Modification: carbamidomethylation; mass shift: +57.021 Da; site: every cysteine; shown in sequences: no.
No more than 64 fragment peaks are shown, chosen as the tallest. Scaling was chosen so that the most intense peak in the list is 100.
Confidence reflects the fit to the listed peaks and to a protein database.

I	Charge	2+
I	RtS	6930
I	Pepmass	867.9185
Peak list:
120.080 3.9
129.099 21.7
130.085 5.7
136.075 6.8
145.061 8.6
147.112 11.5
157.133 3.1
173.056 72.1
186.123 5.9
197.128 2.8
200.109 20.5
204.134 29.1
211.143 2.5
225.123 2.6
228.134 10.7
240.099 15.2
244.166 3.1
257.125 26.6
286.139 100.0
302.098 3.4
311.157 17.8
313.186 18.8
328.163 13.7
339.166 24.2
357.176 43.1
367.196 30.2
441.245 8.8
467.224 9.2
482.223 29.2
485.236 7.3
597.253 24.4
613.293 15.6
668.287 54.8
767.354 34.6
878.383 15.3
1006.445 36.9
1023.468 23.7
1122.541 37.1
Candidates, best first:
  (carb)-ELAQQVQQVADDYGK [highly likely]
Mods: carbamylation on the N-terminus
Elemental formula: C73H115N21O28
Calculated monoisotopic mass: 1733.8220 Da
Mass error: +0.2 ppm
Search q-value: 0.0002
Measured neutral mass: 1733.822 Da
Residues the ladder does not order: none
Explained peaks: 130.085 = y1-NH3+; 136.075 = imm Y; 145.061 = a1+; 147.112 = y1+; 173.056 = b1+; 186.123 = y2-H2O+; 204.134 = y2+; 228.134 = internal QV; 257.125 = internal QQ; 286.139 = b2+; 302.098 = internal ADD; 313.186 = internal LAQ; 328.163 = internal AQQ; 339.166 = b3-H2O+; 357.176 = b3+; 367.196 = y3+; 441.245 = internal LAQQ; 467.224 = b4-H2O+; 482.223 = y4+; 485.236 = b4+; 597.253 = y5+; 613.293 = b5+; 668.287 = y6+; 767.354 = y7+; 878.383 = y8-NH3+; 1006.445 = y9-NH3+; 1023.468 = y9+; 1122.541 = y10+

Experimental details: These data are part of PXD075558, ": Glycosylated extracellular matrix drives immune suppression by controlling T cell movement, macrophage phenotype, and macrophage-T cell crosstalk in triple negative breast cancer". Taxon: Homo sapiens. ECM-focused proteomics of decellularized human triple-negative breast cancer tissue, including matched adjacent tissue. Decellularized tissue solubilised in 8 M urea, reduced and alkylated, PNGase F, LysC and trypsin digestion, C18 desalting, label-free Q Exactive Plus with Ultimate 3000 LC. Digested with trypsin.